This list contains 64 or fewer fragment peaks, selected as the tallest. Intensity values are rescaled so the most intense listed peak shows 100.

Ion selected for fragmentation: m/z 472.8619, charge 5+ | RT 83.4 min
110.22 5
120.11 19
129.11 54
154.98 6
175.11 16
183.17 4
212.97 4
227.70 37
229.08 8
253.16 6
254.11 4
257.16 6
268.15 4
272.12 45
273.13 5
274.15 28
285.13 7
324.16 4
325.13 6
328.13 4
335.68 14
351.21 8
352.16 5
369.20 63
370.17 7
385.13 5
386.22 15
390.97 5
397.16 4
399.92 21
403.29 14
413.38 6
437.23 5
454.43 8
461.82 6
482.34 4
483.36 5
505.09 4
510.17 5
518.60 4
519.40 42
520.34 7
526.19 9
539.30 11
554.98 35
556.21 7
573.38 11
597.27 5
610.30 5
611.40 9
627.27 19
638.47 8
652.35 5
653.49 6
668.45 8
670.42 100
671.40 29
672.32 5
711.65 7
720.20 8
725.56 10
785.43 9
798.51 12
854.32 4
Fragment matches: y1+ = 175.11; y2+ = 274.15; y3+ = 403.29; y5+ = 573.38; y6+ = 670.42; y6++ = 335.68; y7+ = 798.51; y7++ = 399.92; y14+++ = 526.19; b2+ = 272.12; b3+ = 369.20; b4+ = 482.34; b5+ = 539.30; b6+ = 638.47; b7+ = 785.43; b9++ = 519.40; b10++ = 554.98; b11++ = 611.40; b12++ = 668.45; b13++ = 725.56; y2-NH3+ = 257.16; y3-NH3+ = 386.22; y6-H2O+ = 652.35; b3-H2O+ = 351.21; a1+ = 129.11; y17+++ or y11++ = 627.27; Imm-H = 110.22; Imm-F = 120.11; b3+ 13C = 370.17; y6+ 13C = 671.40
Leading candidate: RDPIGVFHDALNNIKPGIEVR, high, 99%
PTMs: none
Elemental formula: C105H170N32O30
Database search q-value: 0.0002
Precursor neutral mass: 2359.273 Da

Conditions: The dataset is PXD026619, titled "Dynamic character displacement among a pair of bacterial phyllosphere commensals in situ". Organisms in this study: Rhizobium sp. Leaf68 and Sphingomonas sp. Leaf257. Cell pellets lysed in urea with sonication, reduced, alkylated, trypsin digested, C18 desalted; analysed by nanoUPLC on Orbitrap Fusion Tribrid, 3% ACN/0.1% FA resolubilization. For digestion, trypsin was used. Spectra from Orbitrap Fusion, fragmentation method HCD. Fragment m/z values are accurate only to about 0.5.